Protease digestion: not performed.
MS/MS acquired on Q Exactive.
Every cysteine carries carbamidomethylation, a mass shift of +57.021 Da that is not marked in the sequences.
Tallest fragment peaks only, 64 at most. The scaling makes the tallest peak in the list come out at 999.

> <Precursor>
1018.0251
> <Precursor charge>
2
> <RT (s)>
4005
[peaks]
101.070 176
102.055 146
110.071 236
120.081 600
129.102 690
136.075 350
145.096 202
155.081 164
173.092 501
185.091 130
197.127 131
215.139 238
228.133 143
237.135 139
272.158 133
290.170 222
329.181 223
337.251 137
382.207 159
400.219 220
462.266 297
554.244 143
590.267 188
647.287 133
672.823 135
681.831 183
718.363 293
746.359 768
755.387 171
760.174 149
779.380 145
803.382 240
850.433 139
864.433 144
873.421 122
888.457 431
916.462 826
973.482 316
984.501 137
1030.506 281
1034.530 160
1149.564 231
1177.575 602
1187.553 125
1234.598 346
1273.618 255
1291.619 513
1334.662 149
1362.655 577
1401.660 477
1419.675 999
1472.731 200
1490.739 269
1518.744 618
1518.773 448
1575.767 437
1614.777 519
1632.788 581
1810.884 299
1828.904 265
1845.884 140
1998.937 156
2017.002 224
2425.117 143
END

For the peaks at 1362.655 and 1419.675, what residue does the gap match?
A gap of 57.020 fits glycine (G), residue mass 57.021.

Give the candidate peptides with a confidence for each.
RGSMGTGVGLGGFGGAGVGGITAV
Estimated confidence: 99%
Alternative assignments: none in contention

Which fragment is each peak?
120.081 -> imm(F), 145.096 -> int. TA-28, 155.081 -> int. TA-18, 173.092 -> int. TA, 197.127 -> int. IT-18, 215.139 -> int. IT, 228.133 -> int. GLG, 272.158 -> y3-18, 290.170 -> y3, 329.181 -> int. GGIT, 590.267 -> b6, 647.287 -> b7, 672.823 -> b16-18^2+, 681.831 -> b16^2+, 718.363 -> a8, 746.359 -> b8, 779.380 -> b19-18^2+, 803.382 -> b9, 864.433 -> b21-18^2+, 916.462 -> b10, 973.482 -> b11, 1030.506 -> b12, 1177.575 -> b13, 1234.598 -> b14, 1273.618 -> b15-18, 1291.619 -> b15, 1334.662 -> a16, 1362.655 -> b16, 1401.660 -> b17-18, 1419.675 -> b17, 1490.739 -> a18, 1518.744 -> b18, 1575.767 -> b19, 1614.777 -> b20-18, 1632.788 -> b20, 1828.904 -> b22-18